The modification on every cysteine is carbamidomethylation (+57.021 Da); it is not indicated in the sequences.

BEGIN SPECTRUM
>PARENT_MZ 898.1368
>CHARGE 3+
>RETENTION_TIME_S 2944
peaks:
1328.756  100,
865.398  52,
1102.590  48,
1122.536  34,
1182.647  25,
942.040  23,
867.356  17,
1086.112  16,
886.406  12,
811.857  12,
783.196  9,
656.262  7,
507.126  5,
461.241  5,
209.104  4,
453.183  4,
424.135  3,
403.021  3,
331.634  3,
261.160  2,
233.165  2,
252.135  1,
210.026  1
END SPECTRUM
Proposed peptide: AHDEANTAGIGDLVLINETRPLSASK
Match confidence: 60%
Close rivals: something unlisted - 40%
Measured neutral mass: 2691.389 Da
Fragment matches: y10 = 1102.590, y12 = 1328.756, y18++ = 942.040, b2 = 209.104, b9 = 867.356

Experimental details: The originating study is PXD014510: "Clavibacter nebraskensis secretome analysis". Sample organism: Clavibacter nebraskensis NCPPB 2581. The peptides result from digestion with trypsin. Spectra from Q Exactive.